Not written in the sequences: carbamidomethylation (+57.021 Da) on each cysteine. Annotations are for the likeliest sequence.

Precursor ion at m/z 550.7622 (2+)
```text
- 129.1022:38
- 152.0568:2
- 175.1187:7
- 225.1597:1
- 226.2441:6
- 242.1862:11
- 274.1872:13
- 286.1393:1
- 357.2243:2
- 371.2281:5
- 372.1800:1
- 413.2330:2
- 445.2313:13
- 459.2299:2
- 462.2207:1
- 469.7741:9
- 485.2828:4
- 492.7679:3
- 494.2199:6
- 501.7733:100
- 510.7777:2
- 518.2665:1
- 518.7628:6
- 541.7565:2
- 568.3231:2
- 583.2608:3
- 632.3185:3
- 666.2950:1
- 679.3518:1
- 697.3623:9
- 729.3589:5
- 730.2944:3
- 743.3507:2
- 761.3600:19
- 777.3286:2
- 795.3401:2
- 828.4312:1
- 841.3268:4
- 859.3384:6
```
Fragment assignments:
y1: 175.12
y2: 274.19
y5: 583.26
y6: 730.29
y7: 859.34
y8^2: 494.22
b2: 242.19
b3: 371.23
b4: 518.27
y3-H3PO4: 357.22
y5-H3PO4: 485.28
y6-H3PO4: 632.32
y6-CH4SO: 666.30
y7-H3PO4: 761.36
y7-CH4SO: 795.34
y7-H2O: 841.33
y8-H3PO4^2: 445.23
y8-CH4SO^2: 462.22
b2-NH3: 225.16
b7-H3PO4: 729.36
b8-H3PO4: 828.43
precursor-H3PO4^2: 501.77
precursor-CH4SO^2: 518.76
precursor-H2O^2: 541.76
Call: LKEM(ox)GAT(ph)VR, confident
Mods: oxidation on M4 and phosphorylation on T7
Elemental formula: C42H78N13O17PS
Monoisotopic mass: 1099.5097 Da
Precursor mass error: +0.1 ppm
Explained intensity: 73%
Cleavages seen: 6 of 8
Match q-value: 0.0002
Residues the ladder does not order: G5-T7

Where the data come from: Sample species: Arabidopsis thaliana. Recorded for this sample: strain: Col-0; genotype: wild type; material: root; treatment: abscisic acid (ABA); dose: 50 µM; time: 0 min; extract: phosphopeptide enrichment (HAMMOC). Proteins were digested with trypsin. Fragmentation was carried out by HCD, with Q Exactive as the instrument.